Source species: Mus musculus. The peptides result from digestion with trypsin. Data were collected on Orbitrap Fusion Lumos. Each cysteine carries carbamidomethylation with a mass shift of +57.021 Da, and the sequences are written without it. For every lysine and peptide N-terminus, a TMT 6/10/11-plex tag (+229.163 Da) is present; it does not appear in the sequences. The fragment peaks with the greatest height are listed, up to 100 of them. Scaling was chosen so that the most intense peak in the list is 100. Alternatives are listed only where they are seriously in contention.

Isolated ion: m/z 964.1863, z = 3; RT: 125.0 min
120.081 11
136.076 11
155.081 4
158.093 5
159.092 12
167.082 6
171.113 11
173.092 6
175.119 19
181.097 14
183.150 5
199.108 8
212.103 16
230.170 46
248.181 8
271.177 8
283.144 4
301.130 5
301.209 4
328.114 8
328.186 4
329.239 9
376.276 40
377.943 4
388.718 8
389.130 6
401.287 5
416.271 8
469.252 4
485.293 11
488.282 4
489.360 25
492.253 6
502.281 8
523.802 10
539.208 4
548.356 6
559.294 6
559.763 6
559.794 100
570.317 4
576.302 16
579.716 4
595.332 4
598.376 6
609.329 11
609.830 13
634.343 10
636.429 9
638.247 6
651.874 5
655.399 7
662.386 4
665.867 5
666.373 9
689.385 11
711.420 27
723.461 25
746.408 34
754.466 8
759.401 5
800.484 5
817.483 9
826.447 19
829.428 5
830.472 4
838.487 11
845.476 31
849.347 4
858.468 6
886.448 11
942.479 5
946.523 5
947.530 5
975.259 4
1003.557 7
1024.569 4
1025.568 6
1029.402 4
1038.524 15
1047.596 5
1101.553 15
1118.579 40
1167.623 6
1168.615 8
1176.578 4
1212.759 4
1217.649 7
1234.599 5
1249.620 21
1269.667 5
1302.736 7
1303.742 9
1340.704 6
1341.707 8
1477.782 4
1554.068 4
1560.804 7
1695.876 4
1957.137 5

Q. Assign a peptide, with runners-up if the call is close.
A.
- FRENVQDVLPTLPNPDDYFLLR (prob. 99%)

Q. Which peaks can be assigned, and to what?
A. 120.081 = immonium F, 136.076 = immonium Y, 158.093 = y1-NH3+, 175.119 = y1+, 230.170 = whole tag, 271.177 = y2-NH3+, 328.114 = internal-PDD, 328.186 = internal-DVL, 388.718 = b4++, 401.287 = y3+, 502.281 = b6++, 539.208 = internal-PNPDD, 548.356 = y4+, 559.794 = b7++, 609.329 = b8++, 609.830 = b8++ isotope, 638.247 = internal-PDDYF, 662.386 = b3+, 665.867 = b9++, 711.420 = y5+, 759.401 = b4-NH3+, 826.447 = y6+, 858.468 = b5-NH3+, 1003.557 = b6+, 1038.524 = y8+, 1101.553 = b7-NH3+, 1118.579 = b7+, 1217.649 = b8+, 1249.620 = y10+, 1560.804 = y13+
Probably co-isolated: VSCLGVTDDGM[Oxidation]AVATGSWDSFLK [z=3] - 376.276 = y1+, 416.271 = b2+, 489.360 = y2+, 576.302 = b3+, 636.429 = y3+, 689.385 = b4+, 723.461 = y4+, 746.408 = b5+, 838.487 = y5+, 845.476 = b6+, 946.523 = b7+, 1024.569 = y6+, 1168.615 = y8+, 1176.578 = b9+, 1269.667 = y9+, 1340.704 = y10+